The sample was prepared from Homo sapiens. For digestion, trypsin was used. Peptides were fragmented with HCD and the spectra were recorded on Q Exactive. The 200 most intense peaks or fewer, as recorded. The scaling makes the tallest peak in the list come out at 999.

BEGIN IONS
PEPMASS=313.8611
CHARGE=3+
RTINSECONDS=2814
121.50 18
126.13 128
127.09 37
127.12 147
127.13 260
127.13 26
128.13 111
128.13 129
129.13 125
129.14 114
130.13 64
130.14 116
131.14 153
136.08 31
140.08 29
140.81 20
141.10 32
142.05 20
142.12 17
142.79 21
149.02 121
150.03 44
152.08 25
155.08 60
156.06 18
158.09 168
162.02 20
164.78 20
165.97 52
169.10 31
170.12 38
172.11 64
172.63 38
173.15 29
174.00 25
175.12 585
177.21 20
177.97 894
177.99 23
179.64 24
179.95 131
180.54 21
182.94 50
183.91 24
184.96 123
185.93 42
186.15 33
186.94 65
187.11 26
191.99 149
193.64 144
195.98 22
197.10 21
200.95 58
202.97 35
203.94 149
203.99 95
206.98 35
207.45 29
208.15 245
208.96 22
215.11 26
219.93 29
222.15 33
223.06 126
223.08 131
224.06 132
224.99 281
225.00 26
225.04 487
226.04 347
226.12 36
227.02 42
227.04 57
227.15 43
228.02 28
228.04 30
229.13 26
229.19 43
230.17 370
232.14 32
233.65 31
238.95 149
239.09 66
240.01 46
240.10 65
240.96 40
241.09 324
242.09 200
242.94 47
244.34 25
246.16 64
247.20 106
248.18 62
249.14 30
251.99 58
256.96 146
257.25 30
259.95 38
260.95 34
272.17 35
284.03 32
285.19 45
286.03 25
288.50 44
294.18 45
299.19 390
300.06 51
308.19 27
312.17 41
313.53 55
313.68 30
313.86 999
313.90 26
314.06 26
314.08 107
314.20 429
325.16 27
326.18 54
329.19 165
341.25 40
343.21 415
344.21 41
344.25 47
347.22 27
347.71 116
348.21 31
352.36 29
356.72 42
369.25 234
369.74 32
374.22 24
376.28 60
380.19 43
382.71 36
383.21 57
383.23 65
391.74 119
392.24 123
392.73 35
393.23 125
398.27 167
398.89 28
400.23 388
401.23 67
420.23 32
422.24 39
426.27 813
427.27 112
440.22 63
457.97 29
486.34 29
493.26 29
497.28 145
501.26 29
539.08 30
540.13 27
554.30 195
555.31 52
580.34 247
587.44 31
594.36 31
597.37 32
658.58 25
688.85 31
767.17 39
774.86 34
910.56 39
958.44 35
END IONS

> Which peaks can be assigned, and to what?
175.12 is y1+ +R | 246.16 is y2+ +A | 343.21 is y3+ +P | 172.11 is y3++ | 400.23 is y4+ +G | 497.28 is y5+ +P | 249.14 is y5++ | 554.30 is y6+ +G | 193.64 is b1++ +[TMT6plex]-R | 222.15 is b2++ +G | 597.37 is b4+ +PG | 299.19 is b4++ | 347.71 is b5++ +P | 383.23 is b6++ +A | 158.09 is y1-NH3+ | 229.13 is y2-NH3+ | 326.18 is y3-NH3+ | 383.21 is y4-NH3+ | 426.27 is b2-NH3+ | 580.34 is b4-NH3+ | 313.86 is parent+++ | 226.12 is internal-GPA | 230.17 is tag ion | 126.13 is reporter ion | 127.12 is reporter ion | 127.13 is reporter ion | 127.13 is reporter ion | 128.13 is reporter ion | 128.13 is reporter ion | 129.13 is reporter ion | 129.14 is reporter ion | 130.13 is reporter ion | 130.14 is reporter ion | 131.14 is reporter ion | 344.21 is y3+ 13C | 348.21 is b5++ 13C | 401.23 is y4+ 13C | 427.27 is b2-NH3+ 13C | 555.31 is y6+ 13C

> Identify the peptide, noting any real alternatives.
[TMT6plex]-RGPGPAR
Reliability: 0.99

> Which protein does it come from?
Codanin-1 (CDAN1, Q8IWY9), residues 123 to 129; the same sequence is also encoded elsewhere (other genes: 1).